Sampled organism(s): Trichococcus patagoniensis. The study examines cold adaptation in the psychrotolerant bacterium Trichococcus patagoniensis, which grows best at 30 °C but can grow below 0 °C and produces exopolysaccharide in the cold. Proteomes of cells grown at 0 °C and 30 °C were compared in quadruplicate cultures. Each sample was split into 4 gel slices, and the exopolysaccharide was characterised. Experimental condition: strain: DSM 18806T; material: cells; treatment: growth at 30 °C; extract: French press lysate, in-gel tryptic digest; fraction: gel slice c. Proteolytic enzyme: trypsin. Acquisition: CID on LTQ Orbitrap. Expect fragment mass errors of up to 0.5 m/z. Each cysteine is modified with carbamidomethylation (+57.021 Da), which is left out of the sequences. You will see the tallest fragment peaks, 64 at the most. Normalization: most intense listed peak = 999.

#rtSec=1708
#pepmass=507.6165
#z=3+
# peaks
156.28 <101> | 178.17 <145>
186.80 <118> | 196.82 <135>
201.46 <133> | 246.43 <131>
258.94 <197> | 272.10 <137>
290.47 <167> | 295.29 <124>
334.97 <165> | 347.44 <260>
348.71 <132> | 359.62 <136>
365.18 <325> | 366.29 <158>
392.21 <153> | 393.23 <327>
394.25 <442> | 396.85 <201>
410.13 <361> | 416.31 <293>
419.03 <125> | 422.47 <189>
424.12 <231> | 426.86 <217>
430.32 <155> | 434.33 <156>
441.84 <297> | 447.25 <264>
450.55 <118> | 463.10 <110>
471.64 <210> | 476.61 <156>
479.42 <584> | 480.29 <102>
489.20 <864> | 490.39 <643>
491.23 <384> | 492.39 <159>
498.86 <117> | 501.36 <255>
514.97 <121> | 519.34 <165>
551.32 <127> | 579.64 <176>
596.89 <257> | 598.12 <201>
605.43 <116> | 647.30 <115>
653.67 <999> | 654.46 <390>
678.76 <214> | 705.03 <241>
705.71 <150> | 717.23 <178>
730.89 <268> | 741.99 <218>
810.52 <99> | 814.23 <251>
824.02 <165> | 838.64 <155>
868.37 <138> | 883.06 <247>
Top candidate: TLLYAINGGVDEKK
Assignment confidence: fairly confident
PTMs: none | Elemental formula: C68H113N17O22 | Theoretical neutral mass: 1519.8246 Da | Precursor error: +2.0 ppm | Share of listed intensity explained: 10% | Bond coverage: 2 of 13 | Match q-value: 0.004 | Protein's organism: Trichococcus patagoniensis | Order not shown by the fragments: T1-L2, L3-V10, D11-K14
Peak annotations: b(8)²⁺ or y(8)²⁺ = 424.12, y(4) = 519.34, y(12)²⁺ = 653.67